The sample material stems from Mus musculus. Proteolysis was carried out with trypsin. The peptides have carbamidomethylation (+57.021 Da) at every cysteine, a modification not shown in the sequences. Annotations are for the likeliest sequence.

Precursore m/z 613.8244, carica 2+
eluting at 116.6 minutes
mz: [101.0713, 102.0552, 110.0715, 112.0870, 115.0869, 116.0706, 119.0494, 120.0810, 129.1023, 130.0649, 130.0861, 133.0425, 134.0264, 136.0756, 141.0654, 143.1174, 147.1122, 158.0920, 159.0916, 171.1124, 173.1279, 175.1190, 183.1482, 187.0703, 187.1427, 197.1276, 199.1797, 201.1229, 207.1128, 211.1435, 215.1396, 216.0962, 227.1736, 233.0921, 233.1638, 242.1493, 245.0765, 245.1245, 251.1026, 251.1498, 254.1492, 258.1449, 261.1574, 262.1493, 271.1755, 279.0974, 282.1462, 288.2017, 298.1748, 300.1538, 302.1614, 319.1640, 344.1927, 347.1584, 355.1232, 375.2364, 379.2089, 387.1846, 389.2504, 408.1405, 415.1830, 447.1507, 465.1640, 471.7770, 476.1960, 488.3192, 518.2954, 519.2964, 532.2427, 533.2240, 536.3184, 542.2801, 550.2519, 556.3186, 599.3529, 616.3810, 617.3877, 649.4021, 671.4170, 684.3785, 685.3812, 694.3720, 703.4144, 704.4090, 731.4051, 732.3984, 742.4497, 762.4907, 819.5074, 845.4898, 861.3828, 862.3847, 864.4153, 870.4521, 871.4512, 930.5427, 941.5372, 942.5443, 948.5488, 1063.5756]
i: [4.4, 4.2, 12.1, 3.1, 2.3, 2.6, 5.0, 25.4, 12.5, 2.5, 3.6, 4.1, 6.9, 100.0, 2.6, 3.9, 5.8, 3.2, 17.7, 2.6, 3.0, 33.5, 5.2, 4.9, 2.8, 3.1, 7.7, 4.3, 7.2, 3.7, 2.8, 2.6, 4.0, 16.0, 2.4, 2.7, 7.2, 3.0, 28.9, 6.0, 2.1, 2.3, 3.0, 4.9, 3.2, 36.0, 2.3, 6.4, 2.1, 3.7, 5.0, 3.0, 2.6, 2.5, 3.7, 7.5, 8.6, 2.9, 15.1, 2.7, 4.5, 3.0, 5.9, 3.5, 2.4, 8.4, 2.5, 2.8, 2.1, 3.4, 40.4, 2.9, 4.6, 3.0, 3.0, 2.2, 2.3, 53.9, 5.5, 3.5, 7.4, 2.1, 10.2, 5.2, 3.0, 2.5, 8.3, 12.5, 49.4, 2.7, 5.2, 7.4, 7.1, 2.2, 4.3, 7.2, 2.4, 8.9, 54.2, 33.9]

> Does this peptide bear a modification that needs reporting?
No, nothing to report.

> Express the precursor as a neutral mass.
1225.634 Da. Working: subtract the proton mass 1.00728 from the m/z, then multiply by 2.

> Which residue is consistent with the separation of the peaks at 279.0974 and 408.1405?
Delta = 129.0431; match: glutamate (E) (residue mass 129.0426).

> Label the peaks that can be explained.
136.0756  imm. Y
948.5488  y8
649.4021  y5
819.5074  y7
536.3184  y4
279.0974  b2
1063.5756  y9
175.1190  y1
251.1026  a2
120.0810  imm. F
389.2504  y3
762.4907  y6
199.1797  int LL-CO
245.0765  int DE
930.5427  y8-H2O
288.2017  y2
465.1640  b4
187.0703  int EG
415.1830  int DEGL
102.0552  imm. E
227.1736  int LL
143.1174  int GL-CO
300.1538  int EGL
271.1755  y2-NH3
158.0920  y1-NH3
112.0870  imm. R-NH3
197.1276  int TI-H2O
447.1507  b4-H2O
261.1574  int LF
187.1427  int TI-CO
519.2964  y4-NH3
215.1396  int TI
408.1405  b3
171.1124  int GL
233.1638  int LF-CO
282.1462  int EGL-H2O

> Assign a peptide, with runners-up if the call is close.
YDEGLLFTIR (99%)

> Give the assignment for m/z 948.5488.
The ion at m/z 948.5488 is y8, corresponding to the last 8 residues (EGLLFTIR), charge 1+.

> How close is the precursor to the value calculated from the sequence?
From the calculated m/z, 613.8244, an error of 0.0 ppm follows.

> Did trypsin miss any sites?
None.

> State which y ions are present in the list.
y1, y2, y3, y4, y5, y6, y7, y8 and y9.